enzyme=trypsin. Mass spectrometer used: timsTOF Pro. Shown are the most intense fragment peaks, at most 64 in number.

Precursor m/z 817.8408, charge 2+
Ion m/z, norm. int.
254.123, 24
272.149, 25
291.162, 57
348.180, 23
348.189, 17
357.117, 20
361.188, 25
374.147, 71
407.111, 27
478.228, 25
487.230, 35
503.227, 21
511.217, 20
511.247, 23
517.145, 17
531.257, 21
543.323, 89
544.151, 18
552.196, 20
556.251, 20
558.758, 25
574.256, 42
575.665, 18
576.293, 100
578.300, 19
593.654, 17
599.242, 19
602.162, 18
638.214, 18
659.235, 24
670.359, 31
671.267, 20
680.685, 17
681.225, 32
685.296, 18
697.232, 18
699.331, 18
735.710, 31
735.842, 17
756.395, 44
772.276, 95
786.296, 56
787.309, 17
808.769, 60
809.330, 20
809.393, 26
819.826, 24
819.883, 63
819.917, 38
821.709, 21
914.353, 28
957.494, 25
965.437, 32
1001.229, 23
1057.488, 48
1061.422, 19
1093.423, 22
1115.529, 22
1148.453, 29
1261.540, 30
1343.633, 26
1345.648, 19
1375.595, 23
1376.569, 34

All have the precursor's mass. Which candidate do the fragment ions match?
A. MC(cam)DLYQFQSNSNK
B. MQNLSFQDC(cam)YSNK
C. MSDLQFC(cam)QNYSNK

MQNLSFQDC(cam)YSNK, labeled B. Count the b and y ions that match: 4 for A, 11 for B and 2 for C.

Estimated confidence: very high, 99%
Peak annotations: y3 = 348.189; b3-NH3 = 357.117; b3 = 374.147; b4 = 487.230; y4 = 511.247; b5-H2O = 556.251; b5 = 574.256; y5 = 671.267; y6 = 786.296; precursor-NH3++ = 809.330; y7 = 914.353; y8 = 1061.422; y9 = 1148.453; y10 = 1261.540; y11 = 1375.595